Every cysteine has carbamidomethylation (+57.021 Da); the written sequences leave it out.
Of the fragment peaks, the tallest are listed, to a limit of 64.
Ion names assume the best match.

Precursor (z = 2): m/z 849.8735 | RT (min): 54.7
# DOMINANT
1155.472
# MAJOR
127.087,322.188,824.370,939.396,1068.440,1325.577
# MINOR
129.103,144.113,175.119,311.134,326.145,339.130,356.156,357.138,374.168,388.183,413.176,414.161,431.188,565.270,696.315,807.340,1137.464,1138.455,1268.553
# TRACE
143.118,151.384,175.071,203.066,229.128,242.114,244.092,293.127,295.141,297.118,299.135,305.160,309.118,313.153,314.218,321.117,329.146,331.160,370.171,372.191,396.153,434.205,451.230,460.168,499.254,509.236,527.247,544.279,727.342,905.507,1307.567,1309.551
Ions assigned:
y9+: 1155.472
y11+: 1325.577
y6+: 824.370
y8+: 1068.440
y7+: 939.396
y2+: 322.188
b4-NH3+: 414.161
b4+: 431.188
y10+: 1268.553
b3+: 374.168
b3-H2O+: 356.156
y5+: 696.315
b3-NH3+: 357.138
y4+: 565.270
y1+: 175.119
y9-NH3+: 1138.455
b4-H2O+: 413.176
y6-NH3+: 807.340
y9-H2O+: 1137.464
y3+: 451.230
b2+: 203.066
y2-NH3+: 305.160
y11-H2O+: 1307.567
internal DQ: 244.092
a2+: 175.071
b5-NH3+: 527.247
b5+: 544.279
y3-NH3+: 434.205
internal SEDQ: 460.168
internal K(carb)G: 229.128
Proposed peptide: DSK(carb)GISEDQMNEFR 0.85
Modified residues: carbamylation on K3
Monoisotopic mass: 1697.7315 Da
Error: +0.5 ppm
Explained intensity: 79%
Bond coverage: 12 of 13
Organism: Dreissena polymorpha
Neutral mass: 1697.732 Da
Order taken from the database: D1-S2

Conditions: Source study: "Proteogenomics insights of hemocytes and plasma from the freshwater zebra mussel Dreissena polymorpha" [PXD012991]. The sample was prepared from Dreissena polymorpha. Proteins were proteolysed with trypsin. Acquisition was done on Q Exactive.